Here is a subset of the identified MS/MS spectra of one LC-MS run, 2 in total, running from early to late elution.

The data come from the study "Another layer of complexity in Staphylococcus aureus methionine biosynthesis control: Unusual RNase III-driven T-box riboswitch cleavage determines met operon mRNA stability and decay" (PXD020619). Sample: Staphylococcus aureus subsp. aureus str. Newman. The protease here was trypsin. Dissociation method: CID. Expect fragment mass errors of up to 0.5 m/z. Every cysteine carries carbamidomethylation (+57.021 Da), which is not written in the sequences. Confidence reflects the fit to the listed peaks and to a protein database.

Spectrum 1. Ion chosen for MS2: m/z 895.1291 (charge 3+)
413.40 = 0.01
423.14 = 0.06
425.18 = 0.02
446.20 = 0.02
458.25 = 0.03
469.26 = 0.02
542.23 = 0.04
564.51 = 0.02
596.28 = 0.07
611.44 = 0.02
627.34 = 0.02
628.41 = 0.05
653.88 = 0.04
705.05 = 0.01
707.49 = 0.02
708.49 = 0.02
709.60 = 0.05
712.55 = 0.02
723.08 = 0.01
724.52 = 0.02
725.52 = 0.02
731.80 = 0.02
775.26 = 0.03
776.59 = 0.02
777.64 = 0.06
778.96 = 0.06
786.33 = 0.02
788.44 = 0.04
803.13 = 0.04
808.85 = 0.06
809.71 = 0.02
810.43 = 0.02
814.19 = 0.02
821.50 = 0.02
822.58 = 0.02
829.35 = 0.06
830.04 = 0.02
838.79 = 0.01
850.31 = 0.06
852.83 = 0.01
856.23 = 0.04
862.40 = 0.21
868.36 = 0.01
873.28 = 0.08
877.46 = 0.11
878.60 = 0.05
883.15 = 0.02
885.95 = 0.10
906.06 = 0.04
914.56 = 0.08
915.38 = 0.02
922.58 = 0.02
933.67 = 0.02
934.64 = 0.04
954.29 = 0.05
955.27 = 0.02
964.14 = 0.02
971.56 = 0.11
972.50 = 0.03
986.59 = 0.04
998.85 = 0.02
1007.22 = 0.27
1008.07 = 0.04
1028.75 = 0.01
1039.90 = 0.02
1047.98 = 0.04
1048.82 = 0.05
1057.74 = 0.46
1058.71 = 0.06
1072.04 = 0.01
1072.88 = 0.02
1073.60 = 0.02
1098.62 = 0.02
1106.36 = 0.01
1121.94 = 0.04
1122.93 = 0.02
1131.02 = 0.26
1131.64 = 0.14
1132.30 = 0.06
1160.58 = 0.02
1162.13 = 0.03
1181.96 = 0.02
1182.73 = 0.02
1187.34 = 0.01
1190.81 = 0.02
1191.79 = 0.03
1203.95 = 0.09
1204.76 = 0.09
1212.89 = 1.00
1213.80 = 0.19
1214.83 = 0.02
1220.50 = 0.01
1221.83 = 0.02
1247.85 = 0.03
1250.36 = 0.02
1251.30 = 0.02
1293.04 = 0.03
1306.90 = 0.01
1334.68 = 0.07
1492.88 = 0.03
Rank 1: VCYFTANGITHIDYK[Label:13C(6)15N(2)]DTELLK[Label:13C(6)15N(2)]R[Label:13C(6)15N(4)] (99%)
Monoisotopic mass: 2682.3686 Da
Precursor mass error: -1.2 ppm
Bond coverage: 12 of 21
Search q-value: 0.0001
Measured neutral mass: 2682.365 Da
Explained peaks: b3 = 423.14 | y10^2 = 653.88 | y6 = 777.64 | y12^2 = 778.96 | y21^3 = 862.40 | y14-NH3^2 or y14-H2O^2 = 877.46 | y14^2 = 885.95 | y15^2 = 914.56 | y16^2 = 971.56 | y17^2 = 1007.22 | y18^2 = 1057.74 | y19^2 = 1131.02 | y9 = 1191.79 | y20-H2O^2 or y20-NH3^2 = 1203.95 | y20^2 = 1212.89 | b13 = 1492.88

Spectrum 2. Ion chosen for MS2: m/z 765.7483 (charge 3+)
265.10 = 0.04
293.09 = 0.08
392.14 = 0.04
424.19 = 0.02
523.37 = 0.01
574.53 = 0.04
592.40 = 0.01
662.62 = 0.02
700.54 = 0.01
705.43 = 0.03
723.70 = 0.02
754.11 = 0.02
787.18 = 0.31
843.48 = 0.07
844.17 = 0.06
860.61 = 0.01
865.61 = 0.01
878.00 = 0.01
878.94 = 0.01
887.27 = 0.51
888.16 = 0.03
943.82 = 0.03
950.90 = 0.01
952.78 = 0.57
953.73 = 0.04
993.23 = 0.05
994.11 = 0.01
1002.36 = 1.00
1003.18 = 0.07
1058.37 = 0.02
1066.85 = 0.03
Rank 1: YEVMSIPTLIVFK[Label:13C(6)15N(2)]DGQPVDK[Label:13C(6)15N(2)] (90%)
Monoisotopic mass: 2294.2203 Da
Precursor mass error: +1.2 ppm
Bond coverage: 7 of 19
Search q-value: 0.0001
Measured neutral mass: 2294.223 Da
Explained peaks: a2 = 265.10 | b2 = 293.09 | b3 = 392.14 | b10^2 = 574.53 | y14^2 = 787.18 | y15^2 = 843.48 | y16^2 = 887.27 | y17^2 = 952.78 | y18-H2O^2 = 993.23 | y18^2 = 1002.36 | y19^2 = 1066.85